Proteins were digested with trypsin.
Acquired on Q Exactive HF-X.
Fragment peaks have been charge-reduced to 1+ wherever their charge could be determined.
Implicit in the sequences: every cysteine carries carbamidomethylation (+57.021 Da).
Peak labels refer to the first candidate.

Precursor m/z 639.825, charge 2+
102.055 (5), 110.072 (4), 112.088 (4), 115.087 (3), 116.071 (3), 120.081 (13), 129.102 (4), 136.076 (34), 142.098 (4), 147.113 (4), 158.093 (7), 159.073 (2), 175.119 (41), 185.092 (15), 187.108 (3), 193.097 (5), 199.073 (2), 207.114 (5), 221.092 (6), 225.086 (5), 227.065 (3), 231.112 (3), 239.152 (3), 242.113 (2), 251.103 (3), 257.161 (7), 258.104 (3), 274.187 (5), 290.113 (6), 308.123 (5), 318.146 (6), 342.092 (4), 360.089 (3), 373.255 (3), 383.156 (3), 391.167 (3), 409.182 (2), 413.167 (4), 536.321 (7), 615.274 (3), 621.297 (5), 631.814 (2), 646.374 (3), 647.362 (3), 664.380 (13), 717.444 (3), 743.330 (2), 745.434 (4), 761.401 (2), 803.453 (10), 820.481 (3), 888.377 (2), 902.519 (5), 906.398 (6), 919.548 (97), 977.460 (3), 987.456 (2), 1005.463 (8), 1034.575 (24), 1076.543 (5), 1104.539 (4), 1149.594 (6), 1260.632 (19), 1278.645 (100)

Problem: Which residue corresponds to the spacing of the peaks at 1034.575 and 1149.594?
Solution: It works out to 115.019, which fits aspartate (D) (residue mass 115.027).

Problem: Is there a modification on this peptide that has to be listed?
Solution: No modification to report.

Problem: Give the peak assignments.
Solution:
102.055	a1
112.088	immonium R-NH3
136.076	immonium Y
158.093	y1-NH3
175.119	y1
227.065	b2-H2O
257.161	y2-NH3
274.187	y2
342.092	b3-H2O
373.255	y3
536.321	y4
615.274	b5
664.380	y5
743.330	b6
803.453	y6-NH3
820.481	y6
888.377	b7-H2O
902.519	y7-NH3
906.398	b7
919.548	y7
987.456	b8-H2O
1005.463	b8
1034.575	y8
1076.543	a9
1104.539	b9
1149.594	y9
1278.645	precursor

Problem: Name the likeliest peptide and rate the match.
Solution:
1) EDDVRQYVVR, secure, 99%

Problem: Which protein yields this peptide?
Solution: Small ribosomal subunit protein eS6 (Rps6, P62755), residues 150 to 159 (shared; other genes: 1).

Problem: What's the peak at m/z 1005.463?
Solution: Ion b8 is the peak at m/z 1005.463: the first 8 residues (EDDVRQYV), charge 1+.

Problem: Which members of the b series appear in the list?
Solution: b5, b6, b7, b8 and b9.

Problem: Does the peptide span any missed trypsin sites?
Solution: Yes, 1; the enzyme did not cut after R5.